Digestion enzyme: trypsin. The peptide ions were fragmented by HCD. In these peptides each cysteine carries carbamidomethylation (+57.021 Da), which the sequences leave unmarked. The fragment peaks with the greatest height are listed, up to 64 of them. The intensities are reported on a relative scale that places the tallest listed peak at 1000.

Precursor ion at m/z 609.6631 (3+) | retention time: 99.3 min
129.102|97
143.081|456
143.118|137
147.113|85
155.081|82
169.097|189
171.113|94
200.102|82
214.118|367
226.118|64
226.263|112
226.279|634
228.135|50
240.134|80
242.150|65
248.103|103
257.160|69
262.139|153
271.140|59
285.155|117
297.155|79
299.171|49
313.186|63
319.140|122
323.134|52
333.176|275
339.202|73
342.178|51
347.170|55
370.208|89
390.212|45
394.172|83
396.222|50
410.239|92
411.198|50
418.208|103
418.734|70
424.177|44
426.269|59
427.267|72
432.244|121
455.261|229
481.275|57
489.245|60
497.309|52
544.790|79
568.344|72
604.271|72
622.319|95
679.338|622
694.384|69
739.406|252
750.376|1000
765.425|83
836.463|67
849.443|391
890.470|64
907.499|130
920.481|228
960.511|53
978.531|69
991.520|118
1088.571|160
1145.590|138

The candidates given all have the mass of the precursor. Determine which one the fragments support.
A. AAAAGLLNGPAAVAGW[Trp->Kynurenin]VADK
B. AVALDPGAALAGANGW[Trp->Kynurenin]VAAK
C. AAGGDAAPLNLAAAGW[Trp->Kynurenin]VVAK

A.

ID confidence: 90%
Fragment ions:
y1-H2O 129.102
b2 143.081
GL-CO internal 143.118
y1 147.113
GP internal 155.081
PA internal 169.097
GL internal 171.113
AAG internal 200.102
b3 214.118
GPA internal 226.118
LN internal 228.135
PAA internal 240.134
AGL internal 242.150
GW[Trp->Kynurenin] internal 248.103
a4 257.160
y2 262.139
AAAG internal 271.140
b4 285.155
GPAA internal 297.155
AVAG internal 299.171
AAGL internal 313.186
AGW[Trp->Kynurenin] internal 319.140
y3 333.176
PAAV internal 339.202
b5 342.178
GW[Trp->Kynurenin]V internal 347.170
PAAVA internal 410.239
VAGW[Trp->Kynurenin] internal 418.208
a6 427.267
y4 432.244
b6 455.261
y11++ 544.790
b7 568.344
y5 622.319
y6 679.338
b9 739.406
y7 750.376
b10 836.463
y8 849.443
b11-NH3 890.470
b11 907.499
y9 920.481
b12 978.531
y10 991.520
y11 1088.571
y12 1145.590